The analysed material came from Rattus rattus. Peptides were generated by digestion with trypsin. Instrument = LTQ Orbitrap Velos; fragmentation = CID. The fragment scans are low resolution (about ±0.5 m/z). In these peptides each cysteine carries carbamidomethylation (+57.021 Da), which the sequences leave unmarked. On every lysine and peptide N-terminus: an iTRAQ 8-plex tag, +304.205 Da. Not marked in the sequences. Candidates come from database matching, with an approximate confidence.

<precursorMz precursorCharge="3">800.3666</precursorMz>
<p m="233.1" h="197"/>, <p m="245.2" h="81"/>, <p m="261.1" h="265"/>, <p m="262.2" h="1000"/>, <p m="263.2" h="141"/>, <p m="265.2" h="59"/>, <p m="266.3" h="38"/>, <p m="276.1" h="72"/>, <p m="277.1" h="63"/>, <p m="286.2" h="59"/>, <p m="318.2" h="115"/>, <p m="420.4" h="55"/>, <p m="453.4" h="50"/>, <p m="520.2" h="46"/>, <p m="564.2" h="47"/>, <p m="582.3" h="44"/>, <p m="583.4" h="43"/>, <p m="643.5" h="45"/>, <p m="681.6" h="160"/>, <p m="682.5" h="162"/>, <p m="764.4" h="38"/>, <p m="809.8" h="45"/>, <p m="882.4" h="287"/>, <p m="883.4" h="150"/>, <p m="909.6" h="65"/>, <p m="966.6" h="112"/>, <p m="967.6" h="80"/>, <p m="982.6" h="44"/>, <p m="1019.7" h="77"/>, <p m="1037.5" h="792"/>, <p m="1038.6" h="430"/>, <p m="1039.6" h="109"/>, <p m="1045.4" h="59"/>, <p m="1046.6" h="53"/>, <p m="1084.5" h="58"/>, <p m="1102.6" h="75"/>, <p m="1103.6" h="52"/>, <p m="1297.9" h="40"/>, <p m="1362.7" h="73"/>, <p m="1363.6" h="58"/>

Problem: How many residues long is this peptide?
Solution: The peptide has 18 residues.

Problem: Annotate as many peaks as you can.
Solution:
- 262.2: y2
- 882.4: y7
- 1045.4: y8
- 1102.6: y9
- 1362.7: y11
- 420.4: b1
- 909.6: b5
- 966.6: b6
- 1037.5: b7
- 1297.9: b9
- 809.8: b12++
- 245.2: y2-NH3
- 520.2: y4-NH3
- 764.4: y6-NH3
- 1084.5: y9-H2O
- 1019.7: b7-H2O
- 681.6: b3 or y11++
- 883.4: y7 iso1
- 967.6: b6 iso1
- 1038.6: b7 iso1
- 1103.6: y9 iso1
- 1363.6: y11 iso1

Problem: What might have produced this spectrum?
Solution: DFNLDGAPYGYTPFCDSR (0.99)

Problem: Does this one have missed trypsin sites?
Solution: None were missed.

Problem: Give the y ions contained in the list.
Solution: y2, y7, y8, y9 and y11.

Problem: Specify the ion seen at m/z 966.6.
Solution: m/z 966.6 represents b6, namely the first 6 residues (DFNLDG), charge 1+.

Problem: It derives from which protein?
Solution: UDP-glucose:glycoprotein glucosyltransferase 1 (Uggt1, Q9JLA3, Rattus norvegicus), residues 1372 to 1389 (shared; other genes: 1).